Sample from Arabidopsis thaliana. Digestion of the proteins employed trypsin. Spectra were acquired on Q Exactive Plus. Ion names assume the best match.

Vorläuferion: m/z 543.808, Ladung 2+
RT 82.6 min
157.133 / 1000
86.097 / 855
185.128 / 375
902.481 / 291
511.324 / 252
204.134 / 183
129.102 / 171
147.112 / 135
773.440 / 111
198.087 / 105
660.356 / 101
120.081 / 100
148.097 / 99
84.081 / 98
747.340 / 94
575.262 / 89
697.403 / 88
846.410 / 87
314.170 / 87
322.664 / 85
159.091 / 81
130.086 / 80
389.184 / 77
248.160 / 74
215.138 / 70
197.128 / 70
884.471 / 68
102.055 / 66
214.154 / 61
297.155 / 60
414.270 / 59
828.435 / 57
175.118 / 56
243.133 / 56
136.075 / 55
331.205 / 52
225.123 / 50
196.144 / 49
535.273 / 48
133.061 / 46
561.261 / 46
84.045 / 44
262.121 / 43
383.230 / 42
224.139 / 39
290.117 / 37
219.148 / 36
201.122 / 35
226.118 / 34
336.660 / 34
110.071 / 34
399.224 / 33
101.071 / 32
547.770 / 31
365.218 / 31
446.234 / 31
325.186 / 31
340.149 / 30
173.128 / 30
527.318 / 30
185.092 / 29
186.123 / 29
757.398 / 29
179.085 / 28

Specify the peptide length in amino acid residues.
It contains 10 residues.

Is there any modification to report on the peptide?
No modifications to list.

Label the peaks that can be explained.
84.045 is immonium E-H2O, 84.081 is immonium K-NH3, 86.097 is immonium L/I, 102.055 is immonium E, 129.102 is y1-H2O, 130.086 is y1-NH3, 147.112 is y1, 157.133 is a2, 173.128 is int SL-CO, 185.092 is int PS, 185.128 is b2, 197.128 is int LT-H2O, 201.122 is int SL, 215.138 is int LT, 225.123 is int IE-H2O, 243.133 is int IE, 248.160 is y2, 314.170 is b3, 399.224 is int PSLT, 527.318 is y5-H2O, 660.356 is y6, 773.440 is y7, 884.471 is y8-H2O, 902.481 is y8

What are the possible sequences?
{"AIELDPSLTK": "99%"}